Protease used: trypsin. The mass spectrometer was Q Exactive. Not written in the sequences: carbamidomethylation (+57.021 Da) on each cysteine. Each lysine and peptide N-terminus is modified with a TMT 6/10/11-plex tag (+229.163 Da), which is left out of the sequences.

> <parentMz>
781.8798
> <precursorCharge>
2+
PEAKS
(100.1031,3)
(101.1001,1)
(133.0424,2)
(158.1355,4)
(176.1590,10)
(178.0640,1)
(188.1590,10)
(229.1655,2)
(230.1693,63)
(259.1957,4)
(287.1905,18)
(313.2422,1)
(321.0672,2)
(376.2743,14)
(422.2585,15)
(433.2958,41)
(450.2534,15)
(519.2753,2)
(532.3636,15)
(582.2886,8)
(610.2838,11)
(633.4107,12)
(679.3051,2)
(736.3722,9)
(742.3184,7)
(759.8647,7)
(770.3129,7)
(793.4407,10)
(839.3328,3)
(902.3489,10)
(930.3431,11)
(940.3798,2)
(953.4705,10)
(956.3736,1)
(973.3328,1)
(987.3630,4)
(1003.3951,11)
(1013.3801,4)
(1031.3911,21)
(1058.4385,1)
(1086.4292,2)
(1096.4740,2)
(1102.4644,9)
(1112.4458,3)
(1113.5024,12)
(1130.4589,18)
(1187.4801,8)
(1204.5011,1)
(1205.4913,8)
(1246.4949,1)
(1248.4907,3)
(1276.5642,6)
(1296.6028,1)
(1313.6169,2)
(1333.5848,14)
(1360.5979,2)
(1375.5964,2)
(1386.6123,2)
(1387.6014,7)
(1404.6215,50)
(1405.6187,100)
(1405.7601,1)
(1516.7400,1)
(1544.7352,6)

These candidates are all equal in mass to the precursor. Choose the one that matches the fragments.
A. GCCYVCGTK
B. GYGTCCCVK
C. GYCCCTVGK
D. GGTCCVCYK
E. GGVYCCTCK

Option: C; peptide: GYCCCTVGK. Matches among the b and y ions: 7 for A, 6 for B, 16 for C, 5 for D and 5 for E.

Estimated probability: 0.99
Annotation: 230.17 tag ion; 433.30 y2; 1031.39 b6; 1130.46 b7; 287.19 b1; 532.36 y3; 422.26 a2; 450.25 b2; 376.27 y1; 633.41 y4; 1113.50 y7; 930.34 b5; 610.28 b3; 1003.40 a6; 953.47 y6; 793.44 y5; 902.35 a5; 1102.46 a7; 1187.48 b8; 582.29 a3; 742.32 a4; 770.31 b4; 1276.56 y8; 259.20 a1; 1013.38 b6-H2O; 1112.45 b7-H2O; 133.04 immonium C(cam); 321.07 internal-CC; 1096.47 y7-NH3